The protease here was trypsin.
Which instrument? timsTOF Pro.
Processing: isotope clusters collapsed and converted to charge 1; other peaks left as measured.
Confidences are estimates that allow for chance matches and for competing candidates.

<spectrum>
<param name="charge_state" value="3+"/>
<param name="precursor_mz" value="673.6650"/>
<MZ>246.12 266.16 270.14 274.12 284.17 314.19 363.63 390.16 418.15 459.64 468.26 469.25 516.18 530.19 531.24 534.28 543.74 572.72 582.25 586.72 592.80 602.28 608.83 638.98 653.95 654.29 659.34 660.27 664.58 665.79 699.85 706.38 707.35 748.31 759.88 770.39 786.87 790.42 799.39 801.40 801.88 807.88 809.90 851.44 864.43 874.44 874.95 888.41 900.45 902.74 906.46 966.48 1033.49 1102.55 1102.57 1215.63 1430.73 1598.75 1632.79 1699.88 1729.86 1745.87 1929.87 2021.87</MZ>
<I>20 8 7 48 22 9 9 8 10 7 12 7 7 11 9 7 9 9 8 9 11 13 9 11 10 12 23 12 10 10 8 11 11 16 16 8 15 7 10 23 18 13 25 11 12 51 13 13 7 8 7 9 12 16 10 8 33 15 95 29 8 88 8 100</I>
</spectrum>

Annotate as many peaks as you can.
284.17 = y2+; 659.34 = y5+; 1102.55 = y9+; 1215.63 = y10+; 1430.73 = y12+; 1632.79 = y14+; 1745.87 = y15+; 966.48 = y16++; 274.12 = b2+; 266.16 = y2-H2O+; 770.39 = y6-H2O+; 707.35 = y12-NH3++; 807.88 = y14-H2O++; 864.43 = y15-H2O++; 246.12 = a2+; 418.15 = DSNT internal

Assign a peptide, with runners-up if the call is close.
SWLDSNTLADKEEFVHK - 99%

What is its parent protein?
Heat shock 70 kDa protein 1A (Hspa1a, Q61696), residues 579 to 595 (not unique: other genes encoding it, 5).

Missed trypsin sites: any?
1 missed: after K11.